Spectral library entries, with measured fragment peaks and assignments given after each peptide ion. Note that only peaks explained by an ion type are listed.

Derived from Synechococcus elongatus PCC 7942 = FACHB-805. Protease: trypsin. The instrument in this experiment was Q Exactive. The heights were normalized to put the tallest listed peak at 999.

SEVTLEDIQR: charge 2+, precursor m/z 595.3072
101.071	35	imm Q
102.055	48	imm E
158.092	42	y1-NH3
173.128	74	internal VT-CO
175.119	271	y1
183.113	71	internal VT-H2O
187.144	135	internal TL-CO
189.087	628	a2
201.123	169	internal VT
215.139	92	internal TL
217.082	999	b2
286.151	75	y2-NH3
303.177	54	y2
316.151	72	b3
358.160	52	internal LED
399.188	65	b4-H2O
416.261	253	y3
417.197	41	b4
459.207	33	internal TLED
531.288	217	y4
642.320	43	y5-H2O
660.331	345	y5
773.414	297	y6
874.462	545	y7
973.531	225	y8
Confidence: confident, 99%

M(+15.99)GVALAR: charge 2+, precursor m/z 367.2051
112.087	132	imm R-NH3
141.066	478	b2-CH4SO
158.092	272	y1-NH3
175.119	999	y1
205.064	98	b2
229.129	187	y2-NH3
246.155	195	y2
304.132	75	b3
335.206	142	precursor-CH4SO²⁺
359.240	287	y3
430.277	566	y4
529.344	82	y5
586.367	141	y6
Confidence: confident, 99%